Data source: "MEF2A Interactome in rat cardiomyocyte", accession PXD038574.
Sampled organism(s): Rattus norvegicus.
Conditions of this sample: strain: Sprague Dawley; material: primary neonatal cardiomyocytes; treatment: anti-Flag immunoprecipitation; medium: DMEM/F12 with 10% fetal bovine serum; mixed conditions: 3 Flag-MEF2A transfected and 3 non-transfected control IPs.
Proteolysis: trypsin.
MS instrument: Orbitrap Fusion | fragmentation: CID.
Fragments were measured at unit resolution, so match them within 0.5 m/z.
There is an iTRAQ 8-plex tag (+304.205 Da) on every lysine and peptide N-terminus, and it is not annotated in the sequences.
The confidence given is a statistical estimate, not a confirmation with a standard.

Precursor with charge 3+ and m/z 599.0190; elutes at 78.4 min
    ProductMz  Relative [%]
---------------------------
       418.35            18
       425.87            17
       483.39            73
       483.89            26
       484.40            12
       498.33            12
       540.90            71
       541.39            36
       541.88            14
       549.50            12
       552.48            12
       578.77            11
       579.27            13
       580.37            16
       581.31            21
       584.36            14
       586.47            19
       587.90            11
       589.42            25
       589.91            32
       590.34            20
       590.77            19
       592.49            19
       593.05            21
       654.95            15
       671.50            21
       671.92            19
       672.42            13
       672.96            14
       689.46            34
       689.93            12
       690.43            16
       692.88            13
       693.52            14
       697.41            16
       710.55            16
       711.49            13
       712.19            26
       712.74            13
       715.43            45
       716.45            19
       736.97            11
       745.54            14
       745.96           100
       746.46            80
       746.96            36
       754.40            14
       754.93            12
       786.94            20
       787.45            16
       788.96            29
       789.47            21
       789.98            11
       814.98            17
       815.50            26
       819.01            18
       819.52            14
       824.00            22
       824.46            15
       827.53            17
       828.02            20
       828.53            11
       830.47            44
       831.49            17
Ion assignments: 586.47: y5, 715.43: y6 +E, 830.47: y7 +D, 689.46: y9^2 +KD, 418.35: b1 +L, 483.39: b3^2 +KD, 540.90: b4^2 +D, 654.95: b6^2 +EV, 716.45: y6 13C, 831.49: y7 13C
Assignment: LKDDEVAQLR (high)
Chemical formula: C64[13C]14H135N21[15N]2O24; Source protein: L-lactate dehydrogenase B chain (Ldhb, P42123); Protein positions: 309-318; Species: Rattus norvegicus; Neutral mass: 1794.035 Da; Order not fixed by the main ion series: K2-D3, A7-R10